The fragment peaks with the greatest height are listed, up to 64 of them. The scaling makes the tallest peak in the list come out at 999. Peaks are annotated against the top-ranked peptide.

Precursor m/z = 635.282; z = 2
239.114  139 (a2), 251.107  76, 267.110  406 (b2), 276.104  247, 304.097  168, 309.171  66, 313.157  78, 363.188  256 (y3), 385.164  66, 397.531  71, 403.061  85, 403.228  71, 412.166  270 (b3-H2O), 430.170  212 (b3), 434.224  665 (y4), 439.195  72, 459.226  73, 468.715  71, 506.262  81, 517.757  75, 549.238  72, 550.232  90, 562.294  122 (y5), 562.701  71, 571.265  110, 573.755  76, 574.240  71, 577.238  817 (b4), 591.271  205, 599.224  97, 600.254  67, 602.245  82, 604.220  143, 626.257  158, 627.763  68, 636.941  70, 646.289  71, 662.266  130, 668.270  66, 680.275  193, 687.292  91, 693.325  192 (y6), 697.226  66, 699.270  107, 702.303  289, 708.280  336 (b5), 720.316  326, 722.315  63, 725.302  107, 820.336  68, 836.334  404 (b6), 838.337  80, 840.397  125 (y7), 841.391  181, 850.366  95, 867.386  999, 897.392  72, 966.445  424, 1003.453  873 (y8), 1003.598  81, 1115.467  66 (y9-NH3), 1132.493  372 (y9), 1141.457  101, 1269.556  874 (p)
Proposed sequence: HEYFMQATDK
Chance of being right: 0.99
Close rivals: n/a
Cleavages seen: 7 of 9

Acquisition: Proteins were proteolysed with trypsin. Instrument = timsTOF Pro.